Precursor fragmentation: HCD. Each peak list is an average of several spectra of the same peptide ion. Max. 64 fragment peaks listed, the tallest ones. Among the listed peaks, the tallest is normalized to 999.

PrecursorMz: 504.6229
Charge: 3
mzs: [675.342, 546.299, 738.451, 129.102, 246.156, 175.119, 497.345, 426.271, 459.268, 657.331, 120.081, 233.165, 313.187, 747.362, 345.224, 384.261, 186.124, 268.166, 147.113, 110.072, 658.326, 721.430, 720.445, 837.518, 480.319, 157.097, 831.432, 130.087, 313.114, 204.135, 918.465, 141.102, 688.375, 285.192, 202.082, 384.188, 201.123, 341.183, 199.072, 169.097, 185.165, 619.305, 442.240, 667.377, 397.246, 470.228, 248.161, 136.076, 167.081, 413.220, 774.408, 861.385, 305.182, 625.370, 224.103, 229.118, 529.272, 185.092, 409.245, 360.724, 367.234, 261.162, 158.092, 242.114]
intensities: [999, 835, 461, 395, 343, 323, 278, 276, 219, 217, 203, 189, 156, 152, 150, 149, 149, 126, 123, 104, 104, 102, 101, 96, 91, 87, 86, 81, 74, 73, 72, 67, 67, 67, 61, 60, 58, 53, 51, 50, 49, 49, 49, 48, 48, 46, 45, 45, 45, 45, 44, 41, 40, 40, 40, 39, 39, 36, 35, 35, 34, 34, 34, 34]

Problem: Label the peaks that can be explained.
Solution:
- 175.119: y1 +R
- 246.156: y2 +A
- 345.224: y3 +V
- 459.268: y4 +N
- 546.299: y5 +S
- 675.342: y6 +E
- 774.408: y7 +V
- 831.432: y8 +G
- 918.465: y9 +S
- 157.097: b1 +(+57.02)-V
- 285.192: b2 +K
- 384.261: b3 +V
- 497.345: b4 +L
- 738.451: b7 +PSG
- 837.518: b8 +V
- 158.092: y1-NH3
- 442.240: y4-NH3
- 529.272: y5-NH3
- 657.331: y6-H2O
- 268.166: b2-NH3
- 367.234: b3-NH3
- 480.319: b4-NH3
- 720.445: b7-H2O
- 721.430: b7-NH3
- 360.724: b7-H2O^2
- 129.102: a1
- 167.081: int. PS-H2O
- 185.092: int. PS
- 201.123: int. VE-CO
- 202.082: int. SN
- 224.103: int. PSG-H2O
- 229.118: int. VE
- 242.114: int. PSG
- 341.183: int. PSGV
- 397.246: int. VLPS
- 470.228: int. PSGVE
- 658.326: y6-H2O iso1

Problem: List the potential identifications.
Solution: (+57.02)-VKVLPSGVESNVAR (strong) / VK(+57.02)VLPSGVESNVAR (very weak)
The doubt is over which residue is modified.

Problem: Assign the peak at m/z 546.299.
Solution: Peak at m/z 546.299, assigned y5: the last 5 residues (SNVAR), charge 1+.

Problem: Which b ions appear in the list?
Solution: b1, b2, b3, b4, b7 and b8.